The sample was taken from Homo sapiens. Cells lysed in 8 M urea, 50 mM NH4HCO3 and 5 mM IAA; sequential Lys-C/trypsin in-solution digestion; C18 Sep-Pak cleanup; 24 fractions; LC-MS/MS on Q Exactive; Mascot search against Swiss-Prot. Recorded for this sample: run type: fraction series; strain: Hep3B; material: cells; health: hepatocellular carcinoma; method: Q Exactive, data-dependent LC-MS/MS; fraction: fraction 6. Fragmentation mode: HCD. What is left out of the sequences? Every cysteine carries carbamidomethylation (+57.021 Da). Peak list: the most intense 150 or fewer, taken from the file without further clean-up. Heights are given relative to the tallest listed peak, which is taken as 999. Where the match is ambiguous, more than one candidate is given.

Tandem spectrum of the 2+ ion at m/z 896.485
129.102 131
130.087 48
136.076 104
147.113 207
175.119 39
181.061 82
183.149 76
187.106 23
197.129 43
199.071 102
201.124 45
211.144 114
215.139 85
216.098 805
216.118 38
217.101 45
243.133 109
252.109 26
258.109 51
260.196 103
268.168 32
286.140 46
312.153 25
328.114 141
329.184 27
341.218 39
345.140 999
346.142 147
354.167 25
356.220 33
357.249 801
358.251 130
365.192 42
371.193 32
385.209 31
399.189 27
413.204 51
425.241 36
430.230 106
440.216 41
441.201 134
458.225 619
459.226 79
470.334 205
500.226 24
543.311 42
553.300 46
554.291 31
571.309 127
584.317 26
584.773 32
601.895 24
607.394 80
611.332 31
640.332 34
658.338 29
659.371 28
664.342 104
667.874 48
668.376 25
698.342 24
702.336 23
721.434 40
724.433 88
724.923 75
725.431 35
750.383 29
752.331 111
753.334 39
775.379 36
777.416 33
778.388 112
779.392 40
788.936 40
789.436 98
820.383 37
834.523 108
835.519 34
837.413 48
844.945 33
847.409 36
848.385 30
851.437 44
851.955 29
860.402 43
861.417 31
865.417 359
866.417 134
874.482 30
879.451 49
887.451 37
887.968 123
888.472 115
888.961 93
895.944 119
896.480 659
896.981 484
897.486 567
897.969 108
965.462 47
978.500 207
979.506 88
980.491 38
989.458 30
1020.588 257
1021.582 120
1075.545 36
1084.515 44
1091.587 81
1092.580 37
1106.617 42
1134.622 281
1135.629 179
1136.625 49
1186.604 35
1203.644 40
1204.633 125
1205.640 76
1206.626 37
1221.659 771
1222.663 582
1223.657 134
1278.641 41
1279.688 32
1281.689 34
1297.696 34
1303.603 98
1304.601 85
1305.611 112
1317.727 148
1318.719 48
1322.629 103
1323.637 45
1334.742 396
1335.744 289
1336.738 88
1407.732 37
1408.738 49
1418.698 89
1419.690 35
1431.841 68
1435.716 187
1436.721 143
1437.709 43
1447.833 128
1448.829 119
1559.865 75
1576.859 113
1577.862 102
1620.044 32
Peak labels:
* 147.11 = y(1) +K
* 260.20 = y(2) +L
* 357.25 = y(3) +P
* 470.33 = y(4) +L
* 607.39 = y(5) +H
* 721.43 = y(6) +N
* 834.52 = y(7) +L
* 1020.59 = y(9) +GE
* 1134.62 = y(10) +N
* 1221.66 = y(11) +S
* 611.33 = y(11)(2+)
* 1334.74 = y(12) +L
* 667.87 = y(12)(2+)
* 1447.83 = y(13) +L
* 1576.86 = y(14) +E
* 788.94 = y(14)(2+)
* 216.10 = b(2) +SQ
* 345.14 = b(3) +E
* 458.23 = b(4) +L
* 571.31 = b(5) +L
* 658.34 = b(6) +S
* 1322.63 = b(12)
* 1435.72 = b(13) +L
* 129.10 = y(1)-H2O
* 130.09 = y(1)-NH3
* 1203.64 = y(11)-H2O
* 1204.63 = y(11)-NH3
* 1317.73 = y(12)-NH3
* 199.07 = b(2)-NH3
* 328.11 = b(3)-NH3
* 440.22 = b(4)-H2O
* 441.20 = b(4)-NH3
* 553.30 = b(5)-H2O
* 640.33 = b(6)-H2O
* 1305.61 = b(12)-NH3
* 1418.70 = b(13)-NH3
* 430.23 = a(4)
* 543.31 = a(5)
* 887.97 = precursor-NH3(2+)
* 896.48 = precursor(2+)
* 183.15 = internal LP-CO
* 201.12 = internal LS
* 211.14 = internal LP
* 215.14 = internal EL-CO
* 243.13 = internal EL
* 252.11 = internal NH
* 258.11 = internal QE
* 356.22 = internal ELL
* 365.19 = internal LNH
* 371.19 = internal QEL
* 217.10 = b(2)+i
* 346.14 = b(3)+i
* 358.25 = y(3)+i
* 459.23 = b(4)+i
* 668.38 = y(12)(2+)+i
* 835.52 = y(7)+i
* 888.47 = precursor-NH3(2+)+i
* 896.98 = precursor(2+)+i
* 897.49 = precursor(2+)+2i
* 1021.58 = y(9)+i
* 1135.63 = y(10)+i
* 1136.63 = y(10)+2i
* 1205.64 = y(11)-NH3+i
* 1222.66 = y(11)+i
* 1223.66 = y(11)+2i
* 1318.72 = y(12)-NH3+i
* 1323.64 = b(12)+i
* 1335.74 = y(12)+i
* 1336.74 = y(12)+2i
* 1419.69 = b(13)-NH3+i
* 1436.72 = b(13)+i
* 1448.83 = y(13)+i
* 1577.86 = y(14)+i
Rank 1: SQELLSNGELNHLPLK [99%]
Modified residues: none
Monoisotopic mass: 1790.9527 Da
Share of listed intensity explained: 75%
Backbone bonds with an ion: 13 of 15
Organism: Homo sapiens
Order not fixed by the main ion series: S1-Q2, G8-E9
Further peaks fit a co-eluting peptide: DAVVQHSQLAAAVENLK (2+), giving b(3) 286.14, b(4) 385.21, b(8) 865.42, b(9) 978.50